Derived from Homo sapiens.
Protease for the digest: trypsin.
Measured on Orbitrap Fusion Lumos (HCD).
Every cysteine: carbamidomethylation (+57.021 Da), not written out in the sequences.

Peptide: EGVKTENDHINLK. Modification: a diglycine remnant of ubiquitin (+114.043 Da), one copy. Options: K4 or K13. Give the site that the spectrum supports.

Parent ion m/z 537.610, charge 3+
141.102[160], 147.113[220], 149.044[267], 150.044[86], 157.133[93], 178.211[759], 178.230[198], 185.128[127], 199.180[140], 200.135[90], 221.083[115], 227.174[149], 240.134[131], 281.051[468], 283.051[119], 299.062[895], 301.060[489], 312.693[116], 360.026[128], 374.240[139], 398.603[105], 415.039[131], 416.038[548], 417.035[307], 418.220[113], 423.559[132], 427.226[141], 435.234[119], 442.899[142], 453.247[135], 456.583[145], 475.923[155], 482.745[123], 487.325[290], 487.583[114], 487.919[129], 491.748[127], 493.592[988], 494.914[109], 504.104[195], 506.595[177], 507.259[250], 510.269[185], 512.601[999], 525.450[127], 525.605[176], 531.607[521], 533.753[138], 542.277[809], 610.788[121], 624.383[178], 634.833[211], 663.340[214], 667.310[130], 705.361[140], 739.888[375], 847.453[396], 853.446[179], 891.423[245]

The observation of y1+ at 147.113, y4+ at 487.325 and y9++ at 542.277 is consistent with K4 and inconsistent with K13. The location is K4: EGVK[+114.0429]TENDHINLK.

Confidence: 0.95
Peak identities: y1+ (147.113), y5++ (312.693), y3+ (374.240), y7-H2O++ (418.220), y7++ (427.226), y8-H2O++ (482.745), y4+ (487.325), y8++ (491.748), b4-H2O+ (510.269), precursor-H2O+++ (531.607), y9-NH3++ (533.753), y9++ (542.277), b10-NH3++ (610.788), y5+ (624.383), y10++ (663.340), b11-H2O++ (667.310), y7+ (853.446)